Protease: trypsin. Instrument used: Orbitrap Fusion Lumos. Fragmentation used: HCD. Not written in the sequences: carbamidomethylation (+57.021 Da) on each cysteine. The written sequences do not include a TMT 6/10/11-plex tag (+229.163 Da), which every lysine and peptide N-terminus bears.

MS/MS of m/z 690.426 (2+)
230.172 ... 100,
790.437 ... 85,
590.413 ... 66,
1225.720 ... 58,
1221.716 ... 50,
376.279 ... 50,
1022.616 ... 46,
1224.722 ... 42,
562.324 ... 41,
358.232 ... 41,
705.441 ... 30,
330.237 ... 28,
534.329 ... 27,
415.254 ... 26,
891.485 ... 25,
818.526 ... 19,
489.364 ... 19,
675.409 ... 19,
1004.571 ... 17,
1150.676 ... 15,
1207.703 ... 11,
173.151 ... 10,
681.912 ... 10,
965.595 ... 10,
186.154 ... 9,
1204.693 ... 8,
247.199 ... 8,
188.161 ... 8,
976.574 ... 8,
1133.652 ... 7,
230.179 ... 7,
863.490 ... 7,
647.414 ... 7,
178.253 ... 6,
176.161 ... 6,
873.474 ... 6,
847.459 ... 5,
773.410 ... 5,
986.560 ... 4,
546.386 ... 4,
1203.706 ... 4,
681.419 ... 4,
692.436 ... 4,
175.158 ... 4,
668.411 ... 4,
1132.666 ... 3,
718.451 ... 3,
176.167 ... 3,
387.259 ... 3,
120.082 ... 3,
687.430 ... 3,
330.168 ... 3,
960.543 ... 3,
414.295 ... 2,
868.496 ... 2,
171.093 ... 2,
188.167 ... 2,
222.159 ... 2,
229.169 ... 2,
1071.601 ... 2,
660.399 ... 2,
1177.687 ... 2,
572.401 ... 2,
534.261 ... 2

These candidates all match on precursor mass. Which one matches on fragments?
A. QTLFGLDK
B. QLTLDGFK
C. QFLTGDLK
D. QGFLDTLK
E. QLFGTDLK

Option D: QGFLDTLK. Series b and y, matched ions: 4 for A, 4 for B, 6 for C, 14 for D and 8 for E.

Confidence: firm, 99%
Assigned peaks: 376.28 is y1+, 489.36 is y2+, 590.41 is y3+, 705.44 is y4+, 818.53 is y5+, 965.60 is y6+, 1022.62 is y7+, 358.23 is b1+, 415.25 is b2+, 562.32 is b3+, 675.41 is b4+, 790.44 is b5+, 891.49 is b6+, 1004.57 is b7+, 572.40 is y3-H2O+, 687.43 is y4-H2O+, 773.41 is b5-NH3+, 873.47 is b6-H2O+, 986.56 is b7-H2O+, 330.24 is a1+, 387.26 is a2+, 534.33 is a3+, 647.41 is a4+, 863.49 is a6+, 976.57 is a7+, 681.42 is precursor-H2O++, 681.91 is precursor-NH3++, 330.17 is LDT internal, 120.08 is imm. F, 230.17 is intact tag